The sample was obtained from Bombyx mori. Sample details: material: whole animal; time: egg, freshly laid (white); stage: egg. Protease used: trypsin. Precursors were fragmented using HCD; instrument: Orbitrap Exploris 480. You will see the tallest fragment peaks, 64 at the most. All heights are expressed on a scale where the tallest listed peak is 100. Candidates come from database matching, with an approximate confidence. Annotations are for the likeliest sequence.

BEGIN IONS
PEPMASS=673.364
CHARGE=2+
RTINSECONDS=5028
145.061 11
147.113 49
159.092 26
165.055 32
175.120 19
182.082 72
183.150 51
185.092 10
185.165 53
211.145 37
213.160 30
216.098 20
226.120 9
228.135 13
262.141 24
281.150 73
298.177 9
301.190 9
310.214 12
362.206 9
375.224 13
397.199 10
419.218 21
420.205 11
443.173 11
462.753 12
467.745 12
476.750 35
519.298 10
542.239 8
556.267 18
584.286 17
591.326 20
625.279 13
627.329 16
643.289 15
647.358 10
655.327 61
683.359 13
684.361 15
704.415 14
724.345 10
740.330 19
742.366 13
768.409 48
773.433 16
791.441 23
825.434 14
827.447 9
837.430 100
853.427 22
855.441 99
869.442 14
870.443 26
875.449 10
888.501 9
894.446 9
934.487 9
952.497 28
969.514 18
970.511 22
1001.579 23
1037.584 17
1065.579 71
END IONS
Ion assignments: y1 +Y 182.082, y2 +V 281.150, b2 +IV 213.160, b5 +SM[+15.9949]H 584.286, b6 +A 655.327, b7 +L 768.409, b8 +S 855.441, b9 +P 952.497, b9²⁺ 476.750, b10 +I 1065.579, b6-CH4SO 591.326, b7-CH4SO 704.415, b8-CH4SO 791.441, b8-H2O 837.430, b8-H2O²⁺ 419.218, b9-CH4SO 888.501, b9-H2O 934.487, b9-H2O²⁺ 467.745, b10-CH4SO 1001.579, a2 185.165, a6 627.329, a8 827.447, a10 1037.584, int PI-CO 183.150, int SP 185.092, int PI 211.145, int LSP 298.177, int PIV 310.214, int SM[+15.9949]HA 443.173
Best hit: IVSM[+15.9949]HALSPIVY
Probability: 0.90
Other possibilities: IVSMH[+15.9949]ALSPIVY (confidence 0.10)
Same sequence; the site is what is uncertain.
PTMs: oxidation on M4
Formula: C62H100N14O17S
Monoisotopic mass: 1344.7112 Da
Share of listed intensity explained: 64%
Cleavages seen: 8 of 11
Protein match: Egg-specific protein (693022, Q17219)
Protein positions: 348-359
Species: Bombyx mori
Observed mass: 1344.713 Da
Termini: one end was not made by the enzyme